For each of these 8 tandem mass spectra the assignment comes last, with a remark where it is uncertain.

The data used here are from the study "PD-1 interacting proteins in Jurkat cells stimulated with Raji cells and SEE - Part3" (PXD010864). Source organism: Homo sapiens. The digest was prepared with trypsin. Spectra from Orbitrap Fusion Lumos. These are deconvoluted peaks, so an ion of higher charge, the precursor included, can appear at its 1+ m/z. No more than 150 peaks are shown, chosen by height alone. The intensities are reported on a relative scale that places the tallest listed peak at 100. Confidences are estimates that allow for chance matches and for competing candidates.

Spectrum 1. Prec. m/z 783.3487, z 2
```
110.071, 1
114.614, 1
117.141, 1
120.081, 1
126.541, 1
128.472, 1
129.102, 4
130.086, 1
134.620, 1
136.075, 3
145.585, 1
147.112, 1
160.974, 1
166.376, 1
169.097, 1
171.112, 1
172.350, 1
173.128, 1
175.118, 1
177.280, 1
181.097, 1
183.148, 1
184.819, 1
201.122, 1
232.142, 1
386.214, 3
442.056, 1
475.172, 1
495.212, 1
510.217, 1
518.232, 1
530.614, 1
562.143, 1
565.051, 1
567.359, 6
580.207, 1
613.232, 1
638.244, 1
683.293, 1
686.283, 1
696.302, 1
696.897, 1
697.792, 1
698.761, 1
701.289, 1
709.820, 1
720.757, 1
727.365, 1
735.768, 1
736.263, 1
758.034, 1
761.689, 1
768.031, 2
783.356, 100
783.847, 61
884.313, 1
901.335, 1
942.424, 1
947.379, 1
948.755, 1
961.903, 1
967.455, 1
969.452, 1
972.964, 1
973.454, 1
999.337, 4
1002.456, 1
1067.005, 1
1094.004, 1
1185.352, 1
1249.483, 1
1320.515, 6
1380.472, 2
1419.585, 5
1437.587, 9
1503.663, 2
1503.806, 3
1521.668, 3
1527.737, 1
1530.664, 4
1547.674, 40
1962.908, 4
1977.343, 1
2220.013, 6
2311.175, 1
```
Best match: SLTNDWEDHLAVK, carrying a calcium ion in place of two protons (+37.947 Da) at an undetermined site (prob. 90%)
Labelled peaks: H immonium 110.071; y1-H2O 129.102; y1-NH3 130.086; y1 147.112; a2 173.128; b2 201.122; y5 567.359; y11++ 683.293; b12-H2O++ 701.289; b7 884.313; b8 999.337; b10 1249.483; b11 1320.515; b12 1419.585

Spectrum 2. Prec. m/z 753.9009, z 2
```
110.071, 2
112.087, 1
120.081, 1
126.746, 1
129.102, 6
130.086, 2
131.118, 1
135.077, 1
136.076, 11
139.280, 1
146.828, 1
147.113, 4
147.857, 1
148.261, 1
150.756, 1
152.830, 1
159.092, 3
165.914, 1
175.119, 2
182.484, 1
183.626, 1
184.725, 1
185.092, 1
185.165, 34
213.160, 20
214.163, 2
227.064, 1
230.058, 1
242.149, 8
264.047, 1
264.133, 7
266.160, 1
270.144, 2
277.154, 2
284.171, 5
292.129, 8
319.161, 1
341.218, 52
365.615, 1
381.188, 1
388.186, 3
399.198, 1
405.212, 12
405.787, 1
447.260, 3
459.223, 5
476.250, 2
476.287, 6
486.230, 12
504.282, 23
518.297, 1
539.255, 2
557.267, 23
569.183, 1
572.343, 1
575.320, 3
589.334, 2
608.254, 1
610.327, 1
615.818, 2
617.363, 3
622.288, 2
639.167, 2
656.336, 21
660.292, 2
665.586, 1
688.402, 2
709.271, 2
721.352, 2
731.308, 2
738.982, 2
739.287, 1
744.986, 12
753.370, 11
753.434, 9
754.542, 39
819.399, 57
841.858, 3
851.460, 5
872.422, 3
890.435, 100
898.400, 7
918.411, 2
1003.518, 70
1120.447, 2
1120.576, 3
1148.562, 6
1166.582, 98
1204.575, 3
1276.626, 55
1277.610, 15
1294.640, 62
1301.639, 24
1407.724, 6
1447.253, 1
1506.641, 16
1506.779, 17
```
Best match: VIQYLAYVASS[+27.9949]HK (prob. 90%)
Elemental formula: C70H107N17O20
Stretches of unproven order: none
Labelled peaks: H immonium 110.071; y1-H2O 129.102; y1-NH3 130.086; Y immonium 136.076; y1 147.113; a2 185.165; b2 213.160; b2 iso1 214.163; IQ internal 242.149; QY-CO internal 264.133; y2-H2O 266.160; YL internal 277.154; y2 284.171; QY internal 292.129; b3 341.218; y3-H2O 381.188; y3 399.198; IQY internal 405.212; LAYV internal 447.260; QYLA internal 476.250; a4 476.287; y4 486.230; b4 504.282; IQYL internal 518.297; y5-H2O 539.255; y5 557.267; b5 617.363; y6 656.336; b6 688.402; y7 819.399; b7 851.460; y8-H2O 872.422; y8 890.435; y9 1003.518; y10-H2O 1148.562; y10 1166.582; y11-H2O 1276.626; y11-NH3 1277.610; y11 1294.640; y12 1407.724

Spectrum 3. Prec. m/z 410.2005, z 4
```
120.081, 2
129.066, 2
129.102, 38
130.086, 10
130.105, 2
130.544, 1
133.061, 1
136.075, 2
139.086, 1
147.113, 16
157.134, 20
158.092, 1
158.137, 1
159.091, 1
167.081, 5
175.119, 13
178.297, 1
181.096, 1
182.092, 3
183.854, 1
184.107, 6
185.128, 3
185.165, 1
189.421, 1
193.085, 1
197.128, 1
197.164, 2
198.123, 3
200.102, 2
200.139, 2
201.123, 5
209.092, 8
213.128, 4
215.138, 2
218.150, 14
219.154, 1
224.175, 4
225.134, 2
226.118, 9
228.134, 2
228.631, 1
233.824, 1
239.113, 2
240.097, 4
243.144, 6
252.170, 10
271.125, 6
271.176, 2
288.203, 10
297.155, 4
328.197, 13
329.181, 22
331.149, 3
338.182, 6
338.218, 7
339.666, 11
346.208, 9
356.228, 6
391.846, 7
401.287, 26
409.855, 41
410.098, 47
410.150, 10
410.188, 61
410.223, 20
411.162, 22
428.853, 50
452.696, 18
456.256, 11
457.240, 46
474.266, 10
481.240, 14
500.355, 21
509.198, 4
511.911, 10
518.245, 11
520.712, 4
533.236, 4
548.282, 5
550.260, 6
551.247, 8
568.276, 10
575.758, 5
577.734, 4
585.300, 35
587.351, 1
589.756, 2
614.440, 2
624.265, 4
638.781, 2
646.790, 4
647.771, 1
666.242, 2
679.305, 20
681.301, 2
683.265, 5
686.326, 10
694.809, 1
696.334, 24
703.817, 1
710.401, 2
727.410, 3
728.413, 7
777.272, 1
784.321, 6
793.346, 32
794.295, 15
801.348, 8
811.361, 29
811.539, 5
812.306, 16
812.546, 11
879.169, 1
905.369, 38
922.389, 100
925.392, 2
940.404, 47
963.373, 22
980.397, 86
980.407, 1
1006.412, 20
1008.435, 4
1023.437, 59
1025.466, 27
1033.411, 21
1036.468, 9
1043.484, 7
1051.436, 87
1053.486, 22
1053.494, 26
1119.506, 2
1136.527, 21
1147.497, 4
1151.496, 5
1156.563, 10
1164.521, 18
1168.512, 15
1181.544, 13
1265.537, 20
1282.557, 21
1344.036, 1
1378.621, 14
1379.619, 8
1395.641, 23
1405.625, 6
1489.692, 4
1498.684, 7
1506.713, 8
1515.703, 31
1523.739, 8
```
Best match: NKLNDLEDALQQAK and a calcium ion in place of two protons (+37.947 Da), position not fixed by the fragments (prob. 90%)
Labelled peaks: y1-H2O 129.102; y1-NH3 130.086; y1-H2O iso1 130.105; y1 147.113; AL-CO internal 157.134; AL-CO internal iso1 158.137; AL internal 185.128; QA internal 200.102; y2-H2O 200.139; y2-NH3 201.123; y2 218.150; y2 iso1 219.154; b2-H2O 225.134; b2-NH3 226.118; LN internal 228.134; b2 243.144; y3-H2O 328.197; y3-NH3 329.181; b3-H2O 338.218; y3 346.208; b3 356.228; y4-H2O 456.256; y4-NH3 457.240; y4 474.266; y9-H2O++ 518.245; b5-NH3 568.276; y10-H2O++ 575.758; b5 585.300; y5 587.351; b11++ 646.790; y7-H2O 793.346; y7 811.361; y8-H2O 922.389; y8 940.404; b8-NH3 963.373; b8 980.397; a9 1023.437; y9-NH3 1036.468; b9 1051.436; y9 1053.486; a10 1136.527; b10-NH3 1147.497; y10-NH3 1151.496; b10 1164.521; y10 1168.512; y11-NH3 1265.537; y11 1282.557; y12-NH3 1378.621; y12-NH3 iso1 1379.619; y12 1395.641; y13-NH3 1506.713; y13 1523.739

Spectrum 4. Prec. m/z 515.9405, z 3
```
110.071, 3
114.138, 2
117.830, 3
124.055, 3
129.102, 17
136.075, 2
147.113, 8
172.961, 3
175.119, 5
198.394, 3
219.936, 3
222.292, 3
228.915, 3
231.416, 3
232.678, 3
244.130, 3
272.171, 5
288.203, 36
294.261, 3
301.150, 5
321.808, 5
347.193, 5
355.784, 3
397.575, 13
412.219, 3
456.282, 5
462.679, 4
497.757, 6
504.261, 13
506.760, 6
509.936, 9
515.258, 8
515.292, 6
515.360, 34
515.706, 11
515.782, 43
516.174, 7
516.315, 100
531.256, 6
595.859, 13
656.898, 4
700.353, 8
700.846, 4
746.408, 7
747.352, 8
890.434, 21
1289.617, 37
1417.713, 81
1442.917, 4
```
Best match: no confident match

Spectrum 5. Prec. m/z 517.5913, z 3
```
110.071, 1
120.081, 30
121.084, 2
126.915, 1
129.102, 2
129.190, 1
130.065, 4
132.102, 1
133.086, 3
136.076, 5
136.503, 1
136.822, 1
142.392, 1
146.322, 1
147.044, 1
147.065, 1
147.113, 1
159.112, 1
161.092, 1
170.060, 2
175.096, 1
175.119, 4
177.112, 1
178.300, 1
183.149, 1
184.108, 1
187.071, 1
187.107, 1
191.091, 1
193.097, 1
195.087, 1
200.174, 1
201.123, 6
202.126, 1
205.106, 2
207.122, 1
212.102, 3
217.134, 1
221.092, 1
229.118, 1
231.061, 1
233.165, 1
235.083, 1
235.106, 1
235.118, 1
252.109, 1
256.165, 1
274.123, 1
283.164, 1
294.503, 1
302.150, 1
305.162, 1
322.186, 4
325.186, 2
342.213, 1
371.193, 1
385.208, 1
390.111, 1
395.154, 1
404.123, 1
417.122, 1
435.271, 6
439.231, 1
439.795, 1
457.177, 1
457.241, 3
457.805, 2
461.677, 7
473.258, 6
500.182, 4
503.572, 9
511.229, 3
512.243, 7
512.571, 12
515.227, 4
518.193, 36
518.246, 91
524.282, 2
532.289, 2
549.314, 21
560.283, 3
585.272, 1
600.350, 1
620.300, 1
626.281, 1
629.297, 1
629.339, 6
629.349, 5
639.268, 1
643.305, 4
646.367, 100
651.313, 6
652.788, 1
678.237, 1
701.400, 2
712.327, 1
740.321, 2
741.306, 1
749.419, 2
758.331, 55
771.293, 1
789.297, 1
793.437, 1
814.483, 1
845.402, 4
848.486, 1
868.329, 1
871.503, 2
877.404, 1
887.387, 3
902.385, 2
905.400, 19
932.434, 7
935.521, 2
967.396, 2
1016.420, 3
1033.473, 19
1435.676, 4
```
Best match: KVNN[+0.9840]ADDFPNLFR (prob. 70%) / KVN[+0.9840]NADDFPNLFR (prob. 30%)
The fragments leave the site open.
Labelled peaks (best match): F immonium 120.081; F immonium iso1 121.084; y1 175.119; PN-CO internal 184.108; N[+0.9840]A internal 187.071; a2 200.174; PN internal 212.102; DD internal 231.061; y2-NH3 305.162; y2 322.186; b3-NH3 325.186; b3 342.213; N[+0.9840]ADD internal 417.122; y3 435.271; b4-H2O 439.231; b4 457.241; y8++ 512.243; y4-NH3 532.289; y4 549.314; b6-NH3 626.281; y5-NH3 629.339; b6 643.305; y5 646.367; b7-H2O 740.321; b7-NH3 741.306; b7 758.331; y6 793.437; a8 877.404; b8-H2O 887.387; b8 905.400

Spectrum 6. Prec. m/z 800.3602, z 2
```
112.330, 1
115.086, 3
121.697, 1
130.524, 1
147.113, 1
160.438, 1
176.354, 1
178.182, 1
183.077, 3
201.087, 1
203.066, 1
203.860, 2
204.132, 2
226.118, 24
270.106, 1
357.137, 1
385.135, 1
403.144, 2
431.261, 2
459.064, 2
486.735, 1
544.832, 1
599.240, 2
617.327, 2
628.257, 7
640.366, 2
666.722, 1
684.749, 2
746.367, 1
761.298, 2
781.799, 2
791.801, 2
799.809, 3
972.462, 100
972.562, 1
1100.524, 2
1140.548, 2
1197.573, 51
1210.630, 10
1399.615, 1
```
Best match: EASDPQPEEADGGLK[+57.0215] (prob. 40%) / EASDPQPEEAD[+57.0215]GGLK (prob. 10%)
The fragments leave the site open.
Labelled peaks (best match): b2-H2O 183.077; b2 201.087; SD internal 203.066; y1 204.132; PQ internal 226.118; b3-H2O 270.106; b4-H2O 385.135; b4 403.144; y4 431.261; y9++ 486.735; y6 617.327; b6 628.257; y7 746.367; y9 972.462; y10 1100.524; y11 1197.573

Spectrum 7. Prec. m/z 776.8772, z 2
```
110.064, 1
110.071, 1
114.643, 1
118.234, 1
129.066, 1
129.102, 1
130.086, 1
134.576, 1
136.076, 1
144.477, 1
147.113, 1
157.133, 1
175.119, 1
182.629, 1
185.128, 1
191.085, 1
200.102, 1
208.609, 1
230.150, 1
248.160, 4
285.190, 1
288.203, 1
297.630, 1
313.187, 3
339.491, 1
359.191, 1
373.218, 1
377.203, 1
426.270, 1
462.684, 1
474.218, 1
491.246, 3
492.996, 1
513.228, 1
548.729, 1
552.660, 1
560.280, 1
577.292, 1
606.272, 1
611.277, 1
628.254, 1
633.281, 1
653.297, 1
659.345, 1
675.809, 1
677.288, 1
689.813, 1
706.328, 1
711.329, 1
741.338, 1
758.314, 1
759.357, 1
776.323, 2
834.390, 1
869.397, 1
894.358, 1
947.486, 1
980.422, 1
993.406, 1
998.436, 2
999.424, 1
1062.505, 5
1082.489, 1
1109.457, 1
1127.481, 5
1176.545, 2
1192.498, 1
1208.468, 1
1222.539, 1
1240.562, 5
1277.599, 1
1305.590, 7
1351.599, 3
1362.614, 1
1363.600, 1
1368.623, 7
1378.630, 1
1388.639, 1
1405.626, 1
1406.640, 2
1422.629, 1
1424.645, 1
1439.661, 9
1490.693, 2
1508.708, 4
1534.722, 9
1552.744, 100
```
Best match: IAQLEEQLDNETK with a sodium ion in place of a proton (+21.982 Da); the site is not settled (prob. 90%)
Labelled peaks: y1-H2O 129.102; y1-NH3 130.086; y1 147.113; a2 157.133; b2 185.128; y2-H2O 230.150; y2 248.160; a3 285.190; b3 313.187; y3-H2O 359.191; y3 377.203; b4 426.270; y4-NH3 474.218; y4 491.246; b5 577.292; y5 606.272; y11-H2O++ 675.809; y12-H2O++ 711.329; b7 834.390; b8 947.486; b9 1062.505; y9 1127.481; b10 1176.545; y10 1240.562; a11 1277.599; b11 1305.590; y11-NH3 1351.599; y11 1368.623; b12-H2O 1388.639; b12 1406.640; y12-NH3 1422.629; y12 1439.661; prec 1552.744

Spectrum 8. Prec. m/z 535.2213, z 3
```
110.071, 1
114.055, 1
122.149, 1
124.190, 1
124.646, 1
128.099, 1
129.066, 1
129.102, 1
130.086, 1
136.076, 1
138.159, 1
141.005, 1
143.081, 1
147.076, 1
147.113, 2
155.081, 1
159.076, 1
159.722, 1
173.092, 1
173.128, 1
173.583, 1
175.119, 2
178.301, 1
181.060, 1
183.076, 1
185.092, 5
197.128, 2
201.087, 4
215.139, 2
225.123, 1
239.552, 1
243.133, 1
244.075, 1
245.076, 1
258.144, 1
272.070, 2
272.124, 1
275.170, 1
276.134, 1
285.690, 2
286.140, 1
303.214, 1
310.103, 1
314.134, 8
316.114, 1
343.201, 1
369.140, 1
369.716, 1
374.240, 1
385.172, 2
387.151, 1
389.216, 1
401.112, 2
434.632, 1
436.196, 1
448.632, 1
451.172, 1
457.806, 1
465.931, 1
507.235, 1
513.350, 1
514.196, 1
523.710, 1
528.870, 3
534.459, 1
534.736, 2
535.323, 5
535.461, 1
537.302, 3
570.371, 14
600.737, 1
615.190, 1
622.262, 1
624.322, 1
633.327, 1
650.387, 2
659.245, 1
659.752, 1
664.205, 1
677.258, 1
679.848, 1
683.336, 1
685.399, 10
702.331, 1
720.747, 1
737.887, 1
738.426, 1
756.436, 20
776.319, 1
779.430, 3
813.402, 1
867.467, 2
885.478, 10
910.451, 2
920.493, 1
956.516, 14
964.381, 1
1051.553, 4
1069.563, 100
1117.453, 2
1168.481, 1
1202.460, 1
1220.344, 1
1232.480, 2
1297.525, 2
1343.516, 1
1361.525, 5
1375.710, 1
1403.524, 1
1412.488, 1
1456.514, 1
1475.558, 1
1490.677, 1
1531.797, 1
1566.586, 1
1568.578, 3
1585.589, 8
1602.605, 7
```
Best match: ELEDATETADAM[+15.9949]NR and a sodium ion in place of a proton (+21.982 Da), position not fixed by the fragments (prob. 40%)
Labelled peaks: y1 175.119; a2 215.139; b2-H2O 225.123; b2 243.133; y3 436.196; y4 507.235; y9++ 523.710; y5 622.262; b9-H2O 964.381; y10 1117.453; y11-CH4SO 1168.481; y11 1232.480; y12-CH4SO 1297.525; y12-H2O 1343.516; y12 1361.525